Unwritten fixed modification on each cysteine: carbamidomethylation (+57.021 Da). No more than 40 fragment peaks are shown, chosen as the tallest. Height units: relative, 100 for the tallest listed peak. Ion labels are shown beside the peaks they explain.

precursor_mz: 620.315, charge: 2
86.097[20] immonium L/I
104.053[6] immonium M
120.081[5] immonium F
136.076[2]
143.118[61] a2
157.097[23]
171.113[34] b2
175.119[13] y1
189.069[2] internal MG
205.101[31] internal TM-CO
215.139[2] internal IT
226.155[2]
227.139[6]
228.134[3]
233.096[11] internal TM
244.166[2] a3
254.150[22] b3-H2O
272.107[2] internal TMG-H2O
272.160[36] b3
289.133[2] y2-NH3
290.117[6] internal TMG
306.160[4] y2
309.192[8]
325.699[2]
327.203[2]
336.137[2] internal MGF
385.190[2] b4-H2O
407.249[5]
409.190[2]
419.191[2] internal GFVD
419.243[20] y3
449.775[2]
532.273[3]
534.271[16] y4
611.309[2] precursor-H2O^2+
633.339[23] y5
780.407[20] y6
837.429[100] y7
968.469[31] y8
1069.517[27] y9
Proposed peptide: GITMGFVDLMR (confidence 99%)
Modified residues: none
Formula: C54H90N14O15S2
Theoretical neutral mass: 1238.6152 Da
Matched intensity: 89%
Measured neutral mass: 1238.615 Da
Order not fixed by the main ion series: G1-I2

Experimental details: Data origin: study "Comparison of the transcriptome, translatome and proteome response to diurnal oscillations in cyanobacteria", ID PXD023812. Sample source (organism): Synechocystis sp. PCC 6803 substr. GT-I. Conditions of this sample: strain: PCC 6803 substrain GT-I; material: cells; medium: BG-11; setting: turbidostat photobioreactor, artificial day-night light regime, 7% CO2. Cleavage enzyme: trypsin. Which instrument and fragmentation? Q Exactive HF and HCD.